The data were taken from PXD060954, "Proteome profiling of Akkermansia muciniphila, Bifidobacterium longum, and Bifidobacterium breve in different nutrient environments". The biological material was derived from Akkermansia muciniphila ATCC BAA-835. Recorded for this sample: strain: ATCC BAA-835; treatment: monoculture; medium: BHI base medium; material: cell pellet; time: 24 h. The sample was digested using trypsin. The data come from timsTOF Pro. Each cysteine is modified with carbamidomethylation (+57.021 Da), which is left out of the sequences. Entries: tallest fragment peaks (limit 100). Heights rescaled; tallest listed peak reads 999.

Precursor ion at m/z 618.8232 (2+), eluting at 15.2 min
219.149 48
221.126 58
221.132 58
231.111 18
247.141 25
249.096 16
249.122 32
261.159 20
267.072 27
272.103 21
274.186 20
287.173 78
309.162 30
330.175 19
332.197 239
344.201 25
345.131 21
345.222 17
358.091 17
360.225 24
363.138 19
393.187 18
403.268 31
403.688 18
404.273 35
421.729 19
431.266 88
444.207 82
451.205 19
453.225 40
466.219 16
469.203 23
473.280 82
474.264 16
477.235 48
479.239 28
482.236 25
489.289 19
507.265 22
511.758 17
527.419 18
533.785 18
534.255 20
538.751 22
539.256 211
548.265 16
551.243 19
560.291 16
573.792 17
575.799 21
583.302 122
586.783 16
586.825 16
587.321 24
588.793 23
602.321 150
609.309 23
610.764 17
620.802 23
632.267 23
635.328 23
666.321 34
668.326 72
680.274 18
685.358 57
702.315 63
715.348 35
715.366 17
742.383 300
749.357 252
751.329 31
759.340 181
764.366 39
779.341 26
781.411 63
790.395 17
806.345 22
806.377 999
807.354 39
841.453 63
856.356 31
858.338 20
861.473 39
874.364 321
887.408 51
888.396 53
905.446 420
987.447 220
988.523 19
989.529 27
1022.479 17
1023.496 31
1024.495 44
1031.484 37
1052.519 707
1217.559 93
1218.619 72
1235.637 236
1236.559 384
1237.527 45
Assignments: y_2 = 274.186, y_3 = 345.222, y_4 = 473.280, y_5 = 602.321, y_6 = 749.357, y_7 = 806.377, y_7++ = 403.688, y_8 = 905.446, y_8++ = 453.225, y_9 = 1052.519, y_10++ = 583.302, b_3 = 332.197, b_4 = 431.266, b_7 = 764.366, y_6-CH4SO = 685.358, y_7-CH4SO = 742.383, y_8-CH4SO = 841.453, a_4 = 403.268, precursor-CH4SO++ = 586.825, int(FV-CO) = 219.149, int(FV) = 247.141, int(LF) = 261.159, int(LFV) = 360.225
Best candidate: ALFVGM(ox)EQAVR [0.99]
Modified residues: oxidation on M6
Formula: C54H89N15O16S
Calculated mass: 1235.6332 Da
Cleavages seen: 9 of 10
Protein: Pyridoxine 5'-phosphate synthase (pdxJ, B2URE7)
Position in protein: 226-236
Residues whose order the peaks leave open: V10-R11